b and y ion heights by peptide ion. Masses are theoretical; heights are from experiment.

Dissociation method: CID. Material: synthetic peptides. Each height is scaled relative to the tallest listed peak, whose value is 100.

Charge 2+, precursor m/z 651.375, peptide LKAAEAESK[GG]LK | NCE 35
242.186 15 b2
260.197 2 y2
313.223 8 b3
384.261 5 b4
495.267 3 y8(2+)
502.335 6 y3
513.303 13 b5
530.785 2 y9(2+)
578.322 6 b10(2+)
584.340 10 b6
589.367 23 y4
594.833 40 y10(2+)
713.383 10 b7
718.409 21 y5
789.446 45 y6
800.415 3 b8
918.489 31 y7
989.526 36 y8
1042.553 8 b9
1060.563 100 y9
1155.637 11 b10

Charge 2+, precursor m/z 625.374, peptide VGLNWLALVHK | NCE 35
270.181 14 b3
284.172 34 y2
340.726 3 y6(2+)
383.240 49 y3
384.224 24 b4
433.766 5 y7(2+)
490.787 42 y8(2+)
496.324 98 y4
547.329 58 y9(2+)
552.322 20 b10(2+)
567.361 98 y5
570.303 19 b5
575.840 83 y10(2+)
680.445 100 y6
683.388 12 b6
754.425 12 b7
866.525 83 y7
867.509 51 b8
966.577 24 b9
980.568 42 y8
1093.652 3 y9
1103.636 39 b10
1150.673 3 y10

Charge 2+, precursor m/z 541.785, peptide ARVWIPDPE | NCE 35
228.146 2 b2
245.113 48 y2
360.140 3 y3
419.732 2 b7(2+)
457.193 96 y4
468.259 10 b8(2+)
506.267 2 y8(2+)
513.293 14 b4
570.277 8 y5
626.377 100 b5
723.430 3 b6
756.356 2 y6
838.457 49 b7
855.425 2 y7
935.510 2 b8

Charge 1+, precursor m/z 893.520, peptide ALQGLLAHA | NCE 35
298.151 3 y3
313.187 2 b3
370.208 1 b4
411.235 10 y4
483.293 8 b5
524.319 4 y5
581.341 11 y6
596.377 13 b6
667.414 25 b7
709.399 8 y7
804.473 100 b8
822.483 10 y8

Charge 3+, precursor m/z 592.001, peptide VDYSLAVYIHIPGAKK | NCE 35
215.103 5 b2
378.166 1 b3
465.198 2 b4
500.319 5 y5
513.808 7 y9(2+)
563.343 11 y10(2+)
578.282 4 b5
581.301 2 b10(2+)
598.861 8 y11(2+)
613.403 2 y6
655.403 20 y12(2+)
698.919 26 y13(2+)
748.388 2 b7
750.462 3 y7
780.451 100 y14(2+)
814.446 1 b15(2+)
837.964 24 y15(2+)

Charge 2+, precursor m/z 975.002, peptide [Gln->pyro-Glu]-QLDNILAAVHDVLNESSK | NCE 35
321.177 3 y3
340.150 6 b3
450.219 2 y4
454.193 15 b4
514.754 2 y9(2+)
564.262 10 y5
567.277 78 b5
599.807 100 y11(2+)
635.325 5 y12(2+)
636.833 1 b12(2+)
677.346 11 y6
680.361 25 b6
691.867 10 y13(2+)
693.375 2 b13(2+)
748.409 5 y14(2+)
751.398 26 b7
776.415 13 y7
805.431 21 y15(2+)
814.918 2 b15(2+)
822.436 13 b8
862.944 2 y16(2+)
891.442 22 y8
901.950 1 b17(2+)
919.486 1 y17(2+)
921.504 3 b9
1028.501 57 y9
1058.563 7 b10
1127.569 31 y10
1173.590 8 b11
1198.606 40 y11
1269.643 38 y12
1272.658 10 b12
1382.727 22 y13
1385.742 9 b13
1499.785 3 b14
1628.828 6 b15
1715.860 2 b16
1802.892 3 b17

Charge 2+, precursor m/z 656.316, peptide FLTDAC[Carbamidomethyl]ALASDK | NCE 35
261.160 18 b2
262.140 4 y2
349.172 16 y3
362.207 10 b3
420.209 22 y4
477.234 6 b4
526.240 18 y10(2+)
533.293 10 y5
548.271 12 b5
582.782 4 y11(2+)
604.330 18 y6
708.302 4 b6
764.361 25 y7
779.339 4 b7
835.398 18 y8
892.423 14 b8
950.425 25 y9
963.460 12 b9
1050.492 4 b10
1051.472 100 y10
1164.557 2 y11
1165.519 4 b11